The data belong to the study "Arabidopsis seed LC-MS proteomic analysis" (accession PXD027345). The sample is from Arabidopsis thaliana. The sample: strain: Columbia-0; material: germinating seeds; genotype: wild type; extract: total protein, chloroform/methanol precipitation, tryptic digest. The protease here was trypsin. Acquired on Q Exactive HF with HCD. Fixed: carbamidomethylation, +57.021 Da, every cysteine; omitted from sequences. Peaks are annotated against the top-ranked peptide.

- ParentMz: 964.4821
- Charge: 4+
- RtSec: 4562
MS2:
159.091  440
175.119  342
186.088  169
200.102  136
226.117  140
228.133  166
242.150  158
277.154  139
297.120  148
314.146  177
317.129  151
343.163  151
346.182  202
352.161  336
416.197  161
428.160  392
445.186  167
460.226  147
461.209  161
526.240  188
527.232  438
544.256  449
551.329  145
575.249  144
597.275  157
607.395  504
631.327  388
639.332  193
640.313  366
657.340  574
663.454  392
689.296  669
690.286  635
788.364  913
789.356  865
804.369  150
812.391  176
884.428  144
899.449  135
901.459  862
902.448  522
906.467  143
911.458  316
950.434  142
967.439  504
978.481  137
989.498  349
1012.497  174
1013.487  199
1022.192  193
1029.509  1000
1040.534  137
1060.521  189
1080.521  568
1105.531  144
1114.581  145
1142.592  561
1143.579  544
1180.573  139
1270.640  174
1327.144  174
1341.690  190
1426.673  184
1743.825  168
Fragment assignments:
1029.509  y9
788.364  y7
689.296  y6
657.340  b6
1142.592  y10
1143.579  y21-NH3++
544.256  b5
159.091  imm(W)
527.232  b5-NH3
428.160  b4-NH3
640.313  b6-NH3
175.119  y1
346.182  y3
639.332  b6-H2O
1341.690  y12
526.240  b5-H2O
314.146  b3
1270.640  y11
186.088  internal NA
1743.825  y16
445.186  b4
416.197  internal NAMV
242.150  internal QI
597.275  internal PQWNA
317.129  internal NAM
297.120  b3-NH3
460.226  y4
884.428  y8-NH3
575.249  y5
226.117  internal PQ
277.154  internal LY
200.102  internal AQ
Peptide call: QNAMVLPQWNANANAILYVTDGEAQIQIVNDNGNR
Match confidence: 90%
Chemical formula: C165H260N50O55S | Precursor mass error: +4.8 ppm | Intensity explained: 51% | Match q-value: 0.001 | Measured neutral mass: 3853.899 Da